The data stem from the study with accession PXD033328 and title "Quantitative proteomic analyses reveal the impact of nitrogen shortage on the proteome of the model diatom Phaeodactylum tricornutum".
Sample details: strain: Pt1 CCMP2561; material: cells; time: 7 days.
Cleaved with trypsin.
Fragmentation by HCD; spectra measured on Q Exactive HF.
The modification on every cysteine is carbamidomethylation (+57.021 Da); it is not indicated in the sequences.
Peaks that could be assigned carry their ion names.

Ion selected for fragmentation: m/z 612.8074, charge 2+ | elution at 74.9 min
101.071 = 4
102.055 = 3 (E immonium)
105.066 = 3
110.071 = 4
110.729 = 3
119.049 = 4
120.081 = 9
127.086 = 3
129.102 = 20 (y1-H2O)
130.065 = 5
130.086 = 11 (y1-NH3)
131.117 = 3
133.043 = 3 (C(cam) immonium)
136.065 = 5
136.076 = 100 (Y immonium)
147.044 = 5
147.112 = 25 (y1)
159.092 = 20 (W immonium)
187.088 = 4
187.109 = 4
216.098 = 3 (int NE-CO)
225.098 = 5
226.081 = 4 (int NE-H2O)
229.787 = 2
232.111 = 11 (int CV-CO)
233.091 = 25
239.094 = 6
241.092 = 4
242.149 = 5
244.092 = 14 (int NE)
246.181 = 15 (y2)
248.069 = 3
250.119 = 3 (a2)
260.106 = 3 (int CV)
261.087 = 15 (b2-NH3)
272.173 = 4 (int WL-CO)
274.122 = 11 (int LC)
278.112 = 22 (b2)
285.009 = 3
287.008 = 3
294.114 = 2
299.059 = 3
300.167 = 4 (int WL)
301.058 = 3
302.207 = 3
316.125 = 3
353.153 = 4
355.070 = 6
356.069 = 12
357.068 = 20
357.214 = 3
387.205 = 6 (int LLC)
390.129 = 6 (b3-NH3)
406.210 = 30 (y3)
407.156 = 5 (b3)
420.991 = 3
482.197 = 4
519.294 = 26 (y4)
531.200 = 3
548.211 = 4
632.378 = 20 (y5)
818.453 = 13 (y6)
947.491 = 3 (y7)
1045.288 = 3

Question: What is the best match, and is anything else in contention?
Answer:
* YNEWLLCVK - 0.99

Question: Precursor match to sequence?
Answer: The error is -0.5 ppm relative to the theoretical m/z of 612.8077.

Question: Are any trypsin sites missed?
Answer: None present.

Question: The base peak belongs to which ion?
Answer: Ion: Y immonium. m/z: 136.076. Corresponds to the immonium ion of tyrosine.